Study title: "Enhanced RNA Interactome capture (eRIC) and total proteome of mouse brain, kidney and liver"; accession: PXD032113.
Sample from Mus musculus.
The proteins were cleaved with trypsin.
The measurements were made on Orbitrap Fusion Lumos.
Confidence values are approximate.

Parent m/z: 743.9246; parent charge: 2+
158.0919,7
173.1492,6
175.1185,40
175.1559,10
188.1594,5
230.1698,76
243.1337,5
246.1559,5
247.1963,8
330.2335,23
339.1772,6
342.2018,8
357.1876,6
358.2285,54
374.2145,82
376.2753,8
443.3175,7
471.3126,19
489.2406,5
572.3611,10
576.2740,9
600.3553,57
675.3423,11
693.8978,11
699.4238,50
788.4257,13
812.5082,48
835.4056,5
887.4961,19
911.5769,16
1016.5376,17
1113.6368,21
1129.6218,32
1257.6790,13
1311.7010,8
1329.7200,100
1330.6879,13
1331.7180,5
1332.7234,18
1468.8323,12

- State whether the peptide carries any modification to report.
  Yes. On the peptide: a TMT 6/10/11-plex tag on the N-terminus.

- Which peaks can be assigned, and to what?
  y3 374.2145, intact tag 230.1698, b3 600.3553, b1 358.2285, b4 699.4238, b5 812.5082, y1 175.1185, y10 1129.6218, a1 330.2335, b8 1113.6368, b2 471.3126, y8 887.4961, y9 1016.5376, b6 911.5769, y7 788.4257, y6 675.3423, a3 572.3611, y5 576.2740, internal-LEV 342.2018, y1-NH3 158.0919, a2 443.3175, y3-NH3 357.1876, y4 489.2406, y2 246.1559, internal-LE 243.1337

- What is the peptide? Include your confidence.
  (+229.16)-QLEVLVSDQAR, probability 99%

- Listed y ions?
  y1, y2, y3, y4, y5, y6, y7, y8, y9 and y10.